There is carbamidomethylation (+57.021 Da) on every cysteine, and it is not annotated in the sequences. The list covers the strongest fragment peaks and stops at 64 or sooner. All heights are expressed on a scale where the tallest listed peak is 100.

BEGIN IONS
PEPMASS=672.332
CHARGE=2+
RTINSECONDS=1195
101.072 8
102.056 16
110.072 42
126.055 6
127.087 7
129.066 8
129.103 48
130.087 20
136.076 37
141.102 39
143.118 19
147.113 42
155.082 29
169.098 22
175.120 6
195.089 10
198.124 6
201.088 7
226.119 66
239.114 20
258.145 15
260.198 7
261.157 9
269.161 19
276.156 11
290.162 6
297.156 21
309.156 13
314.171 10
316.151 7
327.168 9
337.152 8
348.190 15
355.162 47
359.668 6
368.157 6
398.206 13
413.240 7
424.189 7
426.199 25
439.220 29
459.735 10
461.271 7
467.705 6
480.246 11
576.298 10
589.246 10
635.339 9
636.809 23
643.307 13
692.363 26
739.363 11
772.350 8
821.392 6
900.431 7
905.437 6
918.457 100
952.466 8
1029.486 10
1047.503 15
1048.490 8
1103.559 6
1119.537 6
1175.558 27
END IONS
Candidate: APGAEPEGPVYEK (99%)
PTMs: none
Elemental formula: C60H90N14O21
Calculated monoisotopic mass: 1342.6405 Da
Share of listed intensity explained: 72%
Cleavages seen: 10 of 12
Observed mass: 1342.649 Da
Order not fixed by the main ion series: P6-E7, P9-V10
Matched peaks:
101.072  internal-GA-28
102.056  imm. E
127.087  internal-PG-28
129.066  internal-GA
129.103  y1-18
130.087  y1-17
136.076  imm. Y
141.102  a2
147.113  y1
155.082  internal-PG
169.098  b2
198.124  a3
201.088  internal-AE
226.119  b3
258.145  y2-18
269.161  a4
276.156  y2
297.156  b4
355.162  internal-PGAE
398.206  a5
426.199  b5
439.220  y3
459.735  y8^2
480.246  internal-PEGPV
635.339  y5
636.809  y12^2
643.307  internal-PEGPVY
692.363  y6
905.437  b10
918.457  y8
1029.486  y9-18
1047.503  y9
1175.558  y11

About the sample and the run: The enzyme used for digestion was trypsin. Fragmentation = HCD.